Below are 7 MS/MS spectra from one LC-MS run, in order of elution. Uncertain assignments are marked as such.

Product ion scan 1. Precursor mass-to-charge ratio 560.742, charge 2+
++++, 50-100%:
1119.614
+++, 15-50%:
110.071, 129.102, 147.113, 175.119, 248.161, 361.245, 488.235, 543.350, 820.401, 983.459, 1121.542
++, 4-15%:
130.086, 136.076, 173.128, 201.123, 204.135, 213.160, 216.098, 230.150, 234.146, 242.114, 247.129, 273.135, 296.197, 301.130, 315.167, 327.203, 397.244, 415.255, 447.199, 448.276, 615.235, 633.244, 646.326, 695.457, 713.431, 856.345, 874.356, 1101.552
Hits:
* TNNSSEPGSLD | likely
Observed mass: 1119.469 Da
Assigned peaks:
y2 247.13
y5 488.24
b2 216.10
b6 633.24
b9 874.36
b6-H2O 615.24
b9-H2O 856.35

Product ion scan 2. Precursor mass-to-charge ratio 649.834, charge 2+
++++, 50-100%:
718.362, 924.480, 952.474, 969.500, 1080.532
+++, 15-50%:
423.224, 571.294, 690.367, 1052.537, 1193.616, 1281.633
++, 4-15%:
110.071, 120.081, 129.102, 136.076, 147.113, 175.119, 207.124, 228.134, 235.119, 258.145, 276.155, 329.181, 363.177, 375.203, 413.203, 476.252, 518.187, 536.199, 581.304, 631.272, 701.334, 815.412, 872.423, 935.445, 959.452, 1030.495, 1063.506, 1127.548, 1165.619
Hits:
* RTANQFPHQLS | confident
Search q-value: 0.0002
Observed mass: 1297.653 Da
Residues whose order the peaks leave open: R1-Q5
Assigned peaks:
y5 581.30
b5 571.29
b6 718.36
b7 815.41
b8 952.47
b9 1080.53
b10 1193.62
y3-H2O 329.18
b6-NH3 701.33
b8-NH3 935.45
b9-NH3 1063.51
a6 690.37
a8 924.48
a9 1052.54
a10 1165.62
int. PH-CO 207.12
int. PH 235.12
int. PHQ 363.18
immonium H 110.07
immonium F 120.08

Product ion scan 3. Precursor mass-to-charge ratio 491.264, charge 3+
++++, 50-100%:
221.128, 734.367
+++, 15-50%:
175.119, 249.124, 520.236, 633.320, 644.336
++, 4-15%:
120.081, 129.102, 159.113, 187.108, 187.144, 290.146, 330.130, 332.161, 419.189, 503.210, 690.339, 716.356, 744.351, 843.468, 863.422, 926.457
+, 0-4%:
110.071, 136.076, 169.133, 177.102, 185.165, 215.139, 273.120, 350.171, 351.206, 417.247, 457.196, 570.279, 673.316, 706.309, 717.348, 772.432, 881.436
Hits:
* SVDVDIAKPGESVR | probable
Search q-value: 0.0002
Observed mass: 1470.770 Da
Residues whose order the peaks leave open: S1-V2, D3-I6, P9-V13
Assigned peaks:
y1 175.12
y6 644.34
y7 772.43
y8 843.47
b2 187.11
a2 159.11

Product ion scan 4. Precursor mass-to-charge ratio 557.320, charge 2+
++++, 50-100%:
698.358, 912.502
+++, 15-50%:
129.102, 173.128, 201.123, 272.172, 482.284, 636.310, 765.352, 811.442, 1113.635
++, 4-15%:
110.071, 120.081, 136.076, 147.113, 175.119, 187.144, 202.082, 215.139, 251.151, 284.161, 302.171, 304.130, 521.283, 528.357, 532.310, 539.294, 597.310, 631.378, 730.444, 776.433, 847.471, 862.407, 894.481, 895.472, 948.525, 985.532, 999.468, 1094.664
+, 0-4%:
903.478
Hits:
* KYNSFIITK | possible
Observed mass: 1112.625 Da
Assigned peaks:
y1 147.11
y8 985.53
y1-H2O 129.10
precursor 1113.64
immonium F 120.08
immonium Y 136.08

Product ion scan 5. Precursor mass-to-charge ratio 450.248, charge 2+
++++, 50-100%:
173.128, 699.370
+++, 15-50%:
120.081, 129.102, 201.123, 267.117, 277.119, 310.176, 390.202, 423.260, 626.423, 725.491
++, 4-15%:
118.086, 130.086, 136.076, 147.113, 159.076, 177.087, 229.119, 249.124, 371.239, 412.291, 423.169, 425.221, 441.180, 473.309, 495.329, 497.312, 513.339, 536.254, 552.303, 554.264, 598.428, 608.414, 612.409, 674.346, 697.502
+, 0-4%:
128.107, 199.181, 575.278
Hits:
* SIFEIYK | confident
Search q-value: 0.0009
Observed mass: 898.481 Da
Residues whose order the peaks leave open: S1-I2
Assigned peaks:
y1 147.11
y2 310.18
y3 423.26
y4 552.30
y5 699.37
b2 201.12
y1-H2O 129.10
y1-NH3 130.09
a2 173.13
int. FE-CO 249.12
int. FE 277.12
int. IFE 390.20
immonium F 120.08
immonium Y 136.08

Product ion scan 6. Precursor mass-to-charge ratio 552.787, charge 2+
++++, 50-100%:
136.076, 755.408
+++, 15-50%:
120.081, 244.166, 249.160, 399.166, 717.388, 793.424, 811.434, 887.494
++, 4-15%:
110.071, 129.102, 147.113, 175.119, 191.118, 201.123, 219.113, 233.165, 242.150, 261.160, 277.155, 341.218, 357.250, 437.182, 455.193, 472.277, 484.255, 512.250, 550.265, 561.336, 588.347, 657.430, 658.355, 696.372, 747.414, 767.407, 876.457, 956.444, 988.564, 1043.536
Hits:
* DIEWAITTR | probable
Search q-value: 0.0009
Observed mass: 1103.559 Da
Residues whose order the peaks leave open: D1-I2, A5-T8
Assigned peaks:
y1 175.12
y5 561.34
y6 747.41
y7 876.46
a2 201.12

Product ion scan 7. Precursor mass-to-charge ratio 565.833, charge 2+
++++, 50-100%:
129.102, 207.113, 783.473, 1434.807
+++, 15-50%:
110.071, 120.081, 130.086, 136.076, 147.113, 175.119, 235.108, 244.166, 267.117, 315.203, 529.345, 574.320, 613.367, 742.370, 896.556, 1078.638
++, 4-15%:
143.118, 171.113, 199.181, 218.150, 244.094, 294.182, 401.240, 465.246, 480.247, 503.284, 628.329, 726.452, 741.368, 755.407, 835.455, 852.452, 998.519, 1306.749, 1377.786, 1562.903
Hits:
* SFLGLGLQAPK | confident
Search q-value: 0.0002
Observed mass: 1129.651 Da
Residues whose order the peaks leave open: S1-F2, G6-Q8
Assigned peaks:
y1 147.11
y2 244.17
y3 315.20
y6 613.37
y7 726.45
y8 783.47
y9 896.56
b2 235.11
y1-H2O 129.10
y1-NH3 130.09
a2 207.11
immonium F 120.08

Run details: Digestion enzyme: trypsin. Tandem mass spectra were obtained on Orbitrap Exploris 480.